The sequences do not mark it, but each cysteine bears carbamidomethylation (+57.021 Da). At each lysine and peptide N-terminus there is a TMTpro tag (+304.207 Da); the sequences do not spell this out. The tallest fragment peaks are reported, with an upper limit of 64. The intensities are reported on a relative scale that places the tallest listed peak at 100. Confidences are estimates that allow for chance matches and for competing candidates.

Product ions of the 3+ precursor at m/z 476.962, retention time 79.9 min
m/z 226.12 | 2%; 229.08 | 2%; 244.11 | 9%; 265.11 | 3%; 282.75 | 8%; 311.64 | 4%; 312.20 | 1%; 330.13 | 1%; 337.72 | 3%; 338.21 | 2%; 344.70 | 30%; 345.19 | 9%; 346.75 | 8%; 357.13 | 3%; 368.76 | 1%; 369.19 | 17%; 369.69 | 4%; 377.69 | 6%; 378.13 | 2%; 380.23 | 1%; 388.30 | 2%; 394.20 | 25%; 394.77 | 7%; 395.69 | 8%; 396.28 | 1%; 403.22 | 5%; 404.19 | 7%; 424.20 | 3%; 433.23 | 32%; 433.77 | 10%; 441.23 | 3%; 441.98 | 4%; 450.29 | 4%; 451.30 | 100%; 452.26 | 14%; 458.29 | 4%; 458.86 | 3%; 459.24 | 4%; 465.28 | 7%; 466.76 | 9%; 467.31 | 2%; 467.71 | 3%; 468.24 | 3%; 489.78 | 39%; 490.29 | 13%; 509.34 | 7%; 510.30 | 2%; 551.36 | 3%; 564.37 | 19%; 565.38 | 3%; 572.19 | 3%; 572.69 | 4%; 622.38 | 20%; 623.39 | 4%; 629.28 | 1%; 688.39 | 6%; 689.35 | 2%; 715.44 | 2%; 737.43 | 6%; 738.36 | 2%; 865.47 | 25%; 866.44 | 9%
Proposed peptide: GFLDQLK (99%)
Chemical formula: C54[13C]14H111N11[15N]4O17; Calculated monoisotopic mass: 1427.8633 Da; Explained intensity: 60%; Bonds covered: 5 of 6; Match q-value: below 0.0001; Species: Streptomyces formicae; Observed mass: 1427.864 Da; Stretches of unproven order: G1-F2
Fragment annotation: 451.30 = y1 +K; 564.37 = y2 +L; 282.75 = y2(2+); 346.75 = y3(2+) +Q; 404.19 = y4(2+) +D; 509.34 = b2 +GF; 622.38 = b3 +L; 737.43 = b4 +D; 369.19 = b4(2+); 865.47 = b5 +Q; 433.23 = b5(2+); 489.78 = b6(2+) +L; 395.69 = y4-17(2+) or y4-18(2+); 452.26 = y1 M+1; 510.30 = b2 M+1; 565.38 = y2 M+1; 623.39 = b3 M+1; 738.36 = b4 M+1; 866.44 = b5 M+1

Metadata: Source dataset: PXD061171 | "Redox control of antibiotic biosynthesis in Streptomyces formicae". Biological source: Streptomyces formicae. Experimental condition: material: whole-cell biomass; medium: SFM agar; time: 5 days growth. Proteins were subjected to digestion with trypsin. Acquisition details: instrument Orbitrap Eclipse, fragmentation CID. The fragment scans are low resolution (about ±0.5 m/z).